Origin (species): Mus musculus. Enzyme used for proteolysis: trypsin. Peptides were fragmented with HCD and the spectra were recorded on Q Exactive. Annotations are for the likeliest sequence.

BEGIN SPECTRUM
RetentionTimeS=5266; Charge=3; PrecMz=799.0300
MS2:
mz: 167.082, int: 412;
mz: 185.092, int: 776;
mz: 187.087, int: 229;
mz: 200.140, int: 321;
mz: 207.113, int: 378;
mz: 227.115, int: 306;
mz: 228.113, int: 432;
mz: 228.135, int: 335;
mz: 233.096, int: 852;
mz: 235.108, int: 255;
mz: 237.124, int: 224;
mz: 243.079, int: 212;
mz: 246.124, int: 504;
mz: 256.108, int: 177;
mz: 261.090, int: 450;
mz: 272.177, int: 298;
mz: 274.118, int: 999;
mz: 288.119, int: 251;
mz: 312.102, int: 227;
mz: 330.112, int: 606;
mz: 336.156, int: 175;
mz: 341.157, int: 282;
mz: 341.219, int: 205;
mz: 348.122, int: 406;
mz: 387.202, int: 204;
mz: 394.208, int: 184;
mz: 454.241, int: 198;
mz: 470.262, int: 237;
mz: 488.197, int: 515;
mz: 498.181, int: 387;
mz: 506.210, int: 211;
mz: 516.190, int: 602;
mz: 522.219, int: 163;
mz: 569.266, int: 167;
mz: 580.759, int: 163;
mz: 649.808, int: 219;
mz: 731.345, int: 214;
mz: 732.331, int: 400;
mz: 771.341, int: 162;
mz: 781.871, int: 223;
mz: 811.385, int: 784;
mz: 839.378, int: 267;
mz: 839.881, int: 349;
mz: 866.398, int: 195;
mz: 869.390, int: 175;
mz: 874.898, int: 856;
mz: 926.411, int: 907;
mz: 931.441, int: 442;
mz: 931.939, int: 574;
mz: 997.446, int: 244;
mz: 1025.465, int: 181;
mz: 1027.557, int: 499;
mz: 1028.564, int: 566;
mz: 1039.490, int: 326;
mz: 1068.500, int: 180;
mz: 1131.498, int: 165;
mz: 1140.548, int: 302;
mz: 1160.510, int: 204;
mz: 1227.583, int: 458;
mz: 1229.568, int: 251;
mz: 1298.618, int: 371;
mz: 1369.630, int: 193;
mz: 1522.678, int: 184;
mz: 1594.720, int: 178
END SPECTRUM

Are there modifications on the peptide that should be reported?
None.

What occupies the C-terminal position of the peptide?
Residue: histidine (H).

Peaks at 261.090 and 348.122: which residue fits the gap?
The spacing of 87.032 matches serine (S), whose residue mass is 87.032.

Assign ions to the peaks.
274.118 -> int. SW, 926.411 -> y8, 874.898 -> y16^2, 233.096 -> a2, 330.112 -> b3-18, 516.190 -> b4-18, 931.939 -> y17^2+i, 246.124 -> int. SW-28, 1227.583 -> y11, 261.090 -> b2, 931.441 -> y17^2, 348.122 -> b3, 732.331 -> y6, 207.113 -> int. YA-28, 1298.618 -> y12, 839.881 -> y15^2+i, 228.135 -> int. IN, 1039.490 -> y9, 200.140 -> int. IN-28, 227.115 -> y2, 1140.548 -> y10, 341.157 -> y3, 839.378 -> y15^2, 235.108 -> int. YA, 288.119 -> int. ADT, 781.871 -> y14^2, 649.808 -> y12^2, 731.345 -> y13^2, 243.079 -> b2-18, 387.202 -> int. SWI, 454.241 -> y4, 256.108 -> int. SW-18, 869.390 -> y7, 336.156 -> int. TYA, 569.266 -> y5

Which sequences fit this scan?
EMSWIADTYASTIGHYDINAH
Estimated confidence: 99%

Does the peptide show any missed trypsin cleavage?
No missed cleavages.